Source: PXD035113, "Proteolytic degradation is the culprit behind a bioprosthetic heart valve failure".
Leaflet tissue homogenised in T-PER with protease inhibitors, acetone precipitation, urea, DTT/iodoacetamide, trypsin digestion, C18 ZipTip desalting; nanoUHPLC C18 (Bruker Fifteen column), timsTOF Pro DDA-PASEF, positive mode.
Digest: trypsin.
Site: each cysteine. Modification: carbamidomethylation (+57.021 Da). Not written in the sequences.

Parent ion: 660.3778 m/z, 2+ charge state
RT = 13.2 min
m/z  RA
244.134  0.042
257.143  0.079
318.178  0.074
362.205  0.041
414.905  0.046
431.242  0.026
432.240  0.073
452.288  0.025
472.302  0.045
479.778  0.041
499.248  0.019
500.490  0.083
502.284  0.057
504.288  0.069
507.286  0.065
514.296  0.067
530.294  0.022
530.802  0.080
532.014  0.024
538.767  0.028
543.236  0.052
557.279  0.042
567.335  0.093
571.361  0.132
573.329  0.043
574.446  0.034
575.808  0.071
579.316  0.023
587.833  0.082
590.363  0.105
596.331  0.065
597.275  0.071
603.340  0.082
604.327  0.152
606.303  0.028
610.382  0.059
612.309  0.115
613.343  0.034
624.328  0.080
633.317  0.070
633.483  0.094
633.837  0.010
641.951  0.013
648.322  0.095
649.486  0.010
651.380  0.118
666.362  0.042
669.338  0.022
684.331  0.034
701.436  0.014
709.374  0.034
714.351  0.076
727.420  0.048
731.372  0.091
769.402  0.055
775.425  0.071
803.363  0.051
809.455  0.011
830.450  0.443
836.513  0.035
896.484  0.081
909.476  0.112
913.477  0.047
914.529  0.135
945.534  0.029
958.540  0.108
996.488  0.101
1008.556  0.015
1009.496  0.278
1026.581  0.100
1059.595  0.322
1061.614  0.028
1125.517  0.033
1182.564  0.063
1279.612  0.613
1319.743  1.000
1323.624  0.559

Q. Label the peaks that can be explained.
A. b3 (362.205); y3 (431.242); y8++ (479.778); y4 (502.284); y9++ (530.294); b5-H2O (571.361); precursor-H2O++ (651.380); y6-NH3 (714.351); y6 (731.372); y7 (830.450); y8 (958.540); b9-H2O (1008.556); b9 (1026.581); y9 (1059.595); precursor (1319.743)

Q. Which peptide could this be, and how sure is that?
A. IFTKVQTAHFK 0.99

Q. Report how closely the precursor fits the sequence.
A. Calculation gives m/z 660.3772, hence an error of +1.0 ppm.